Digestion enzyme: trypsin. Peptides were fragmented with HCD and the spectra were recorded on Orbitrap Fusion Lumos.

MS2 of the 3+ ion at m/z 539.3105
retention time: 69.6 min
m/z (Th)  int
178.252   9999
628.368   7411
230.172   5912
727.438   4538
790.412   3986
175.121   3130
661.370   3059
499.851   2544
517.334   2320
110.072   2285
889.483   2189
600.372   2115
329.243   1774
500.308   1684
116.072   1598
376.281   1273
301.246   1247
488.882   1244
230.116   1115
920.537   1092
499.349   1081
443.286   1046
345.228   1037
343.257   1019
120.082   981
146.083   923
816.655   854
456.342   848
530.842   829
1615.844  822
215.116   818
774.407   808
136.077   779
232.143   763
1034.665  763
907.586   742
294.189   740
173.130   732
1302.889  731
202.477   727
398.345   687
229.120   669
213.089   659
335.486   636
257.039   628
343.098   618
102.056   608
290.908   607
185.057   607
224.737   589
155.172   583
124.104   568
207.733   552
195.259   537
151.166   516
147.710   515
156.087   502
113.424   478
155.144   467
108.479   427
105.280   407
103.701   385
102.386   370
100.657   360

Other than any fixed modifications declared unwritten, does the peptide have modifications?
Affirmative: a TMT 6/10/11-plex tag on the N-terminus.

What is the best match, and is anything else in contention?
{"(tmt)-VNGQVVETQSLGR": "99%"}

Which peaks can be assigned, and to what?
628.368 b4, 230.172 cleaved tag, 727.438 b5, 790.412 y7, 175.121 y1, 661.370 y6, 889.483 y8, 600.372 a4, 329.243 b1, 500.308 b3, 301.246 a1, 443.286 b2, 345.228 y3, 215.116 y2-17, 232.143 y2, 102.056 imm(E)

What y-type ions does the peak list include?
y1, y2, y3, y6, y7 and y8.